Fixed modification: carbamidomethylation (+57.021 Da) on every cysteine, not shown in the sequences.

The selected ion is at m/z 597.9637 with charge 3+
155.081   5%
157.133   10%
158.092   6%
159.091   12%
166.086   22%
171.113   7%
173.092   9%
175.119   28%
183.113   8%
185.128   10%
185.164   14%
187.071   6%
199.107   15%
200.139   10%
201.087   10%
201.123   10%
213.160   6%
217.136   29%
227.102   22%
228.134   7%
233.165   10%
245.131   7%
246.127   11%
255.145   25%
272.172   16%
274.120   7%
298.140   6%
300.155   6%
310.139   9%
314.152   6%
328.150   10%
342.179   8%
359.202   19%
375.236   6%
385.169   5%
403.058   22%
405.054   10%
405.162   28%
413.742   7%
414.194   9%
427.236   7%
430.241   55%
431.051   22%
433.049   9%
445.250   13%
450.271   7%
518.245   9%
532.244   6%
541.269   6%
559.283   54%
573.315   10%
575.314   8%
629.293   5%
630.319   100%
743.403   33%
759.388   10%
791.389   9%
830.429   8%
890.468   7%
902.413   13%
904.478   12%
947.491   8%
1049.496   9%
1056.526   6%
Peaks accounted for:
175.119 y1
272.172 y2
359.202 y3
430.241 y4
559.283 y5
630.319 y6
743.403 y7
890.468 y8
947.491 y9
245.131 b2
405.162 b3
518.245 b4
902.413 b8
158.092 y1-NH3
255.145 y2-NH3
342.179 y3-NH3
541.269 y5-H2O
217.136 a2
157.133 int(LA-CO)
173.092 int(AE-CO)
185.128 int(LA)
199.107 int(PE-CO)
201.087 int(AE)
227.102 int(PE)
246.127 int(IC-CO)
274.120 int(IC)
310.139 int(PET-H2O)
328.150 int(PET)
385.169 int(PETG)
Peptide call: MICLPETGFLAEASPR
P(correct): 0.99
Modified residues: only the fixed ones
Molecular formula: C78H126N20O24S2
Precursor mass error: -0.1 ppm
Backbone bonds with an ion: 12 of 15
Taxon: Ruegeria pomeroyi
Observed mass: 1790.869 Da
Stretches of unproven order: M1-I2, P5-T7

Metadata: The study's record names Alteromonas macleodii and Ruegeria pomeroyi DSS-3. Recorded for this sample: strain: DSS-3; material: cells; medium: acetate. The peptides come from proteins digested with trypsin. Spectra from Orbitrap Fusion.